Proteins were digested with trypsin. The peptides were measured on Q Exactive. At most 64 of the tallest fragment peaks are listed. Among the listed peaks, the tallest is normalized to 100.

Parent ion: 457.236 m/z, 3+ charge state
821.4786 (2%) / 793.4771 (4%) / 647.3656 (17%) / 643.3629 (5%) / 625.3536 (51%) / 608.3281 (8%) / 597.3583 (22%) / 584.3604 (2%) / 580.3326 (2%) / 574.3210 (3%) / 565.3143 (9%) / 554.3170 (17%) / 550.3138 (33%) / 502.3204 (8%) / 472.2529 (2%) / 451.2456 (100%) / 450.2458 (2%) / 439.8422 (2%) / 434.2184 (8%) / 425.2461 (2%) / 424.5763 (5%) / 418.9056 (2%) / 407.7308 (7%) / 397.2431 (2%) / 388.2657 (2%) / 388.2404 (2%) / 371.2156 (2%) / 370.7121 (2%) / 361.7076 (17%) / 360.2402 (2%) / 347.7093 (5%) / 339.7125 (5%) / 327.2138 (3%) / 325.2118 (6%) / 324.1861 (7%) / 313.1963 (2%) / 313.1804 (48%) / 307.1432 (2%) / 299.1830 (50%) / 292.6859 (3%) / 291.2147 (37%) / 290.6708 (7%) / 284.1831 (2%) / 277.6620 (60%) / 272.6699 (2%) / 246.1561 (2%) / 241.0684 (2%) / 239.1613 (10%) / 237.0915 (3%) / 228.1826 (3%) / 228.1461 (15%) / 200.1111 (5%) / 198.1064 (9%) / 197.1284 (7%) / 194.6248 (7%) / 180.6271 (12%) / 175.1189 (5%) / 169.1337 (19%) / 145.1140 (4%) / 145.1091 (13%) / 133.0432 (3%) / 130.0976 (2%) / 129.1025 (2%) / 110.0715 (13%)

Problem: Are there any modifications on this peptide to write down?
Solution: Yes. What should be reported: an iTRAQ 4-plex tag on the N-terminus, phosphorylation on S4, carbamidomethylation on C8 and an iTRAQ 4-plex tag on K9.

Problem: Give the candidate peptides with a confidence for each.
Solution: {"[+144.1021]-RSPS[+79.9663]APVC[+57.0215]K[+144.1021]": 0.99}

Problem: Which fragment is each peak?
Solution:
- C(cam) immonium, 133.0432
- whole tag, 145.1091
- internal-PV-CO, 169.1337
- b2++, 194.6248
- internal-PV, 197.1284
- b4-H3PO4++, 277.6620
- y1+, 291.2147
- b5-H3PO4++, 313.1804
- y4++, 324.1861
- b6-H3PO4++, 361.7076
- b2-NH3+, 371.2156
- b2+, 388.2404
- precursor-H3PO4+++, 424.5763
- y2-NH3+, 434.2184
- y2+, 451.2456
- y3+, 550.3138
- b4-H3PO4+, 554.3170
- b5-H3PO4+, 625.3536
- y4+, 647.3656
- b7-H3PO4+, 821.4786

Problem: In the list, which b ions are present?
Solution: b2.

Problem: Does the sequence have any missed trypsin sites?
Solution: missed=1; after R1.

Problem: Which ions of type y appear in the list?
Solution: y1, y2, y3 and y4.